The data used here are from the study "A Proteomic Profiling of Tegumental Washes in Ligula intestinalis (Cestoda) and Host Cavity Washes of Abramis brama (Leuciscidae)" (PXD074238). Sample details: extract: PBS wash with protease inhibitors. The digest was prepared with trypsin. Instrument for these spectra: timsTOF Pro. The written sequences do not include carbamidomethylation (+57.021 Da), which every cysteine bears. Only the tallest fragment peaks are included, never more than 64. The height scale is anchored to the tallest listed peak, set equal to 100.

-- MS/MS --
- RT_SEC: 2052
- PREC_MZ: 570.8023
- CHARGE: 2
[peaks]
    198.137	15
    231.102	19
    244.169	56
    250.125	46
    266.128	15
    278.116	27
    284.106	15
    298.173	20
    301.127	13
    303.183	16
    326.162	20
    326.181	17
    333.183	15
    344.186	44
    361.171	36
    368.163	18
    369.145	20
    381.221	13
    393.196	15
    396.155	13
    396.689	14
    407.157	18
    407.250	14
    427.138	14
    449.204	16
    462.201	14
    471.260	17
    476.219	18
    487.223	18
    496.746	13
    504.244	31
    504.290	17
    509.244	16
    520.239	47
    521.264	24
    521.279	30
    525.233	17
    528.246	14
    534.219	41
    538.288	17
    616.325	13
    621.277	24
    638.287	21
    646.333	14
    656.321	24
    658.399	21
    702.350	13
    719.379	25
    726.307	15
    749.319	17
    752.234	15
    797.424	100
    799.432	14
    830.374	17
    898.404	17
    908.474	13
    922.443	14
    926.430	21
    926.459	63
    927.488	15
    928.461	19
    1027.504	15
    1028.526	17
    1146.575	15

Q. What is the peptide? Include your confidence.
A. LTELYNYPK
Certainty: probable

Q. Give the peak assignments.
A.
| m/z | ion |
|---|---|
| 244.17 | y2 |
| 344.19 | b3 |
| 504.24 | y4-NH3 |
| 521.28 | y4 |
| 797.42 | y6 |
| 908.47 | y7-H2O |
| 926.46 | y7 |
| 1027.50 | y8 |

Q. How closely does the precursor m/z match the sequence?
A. Compared with the calculated m/z (570.8004), the error amounts to +3.3 ppm.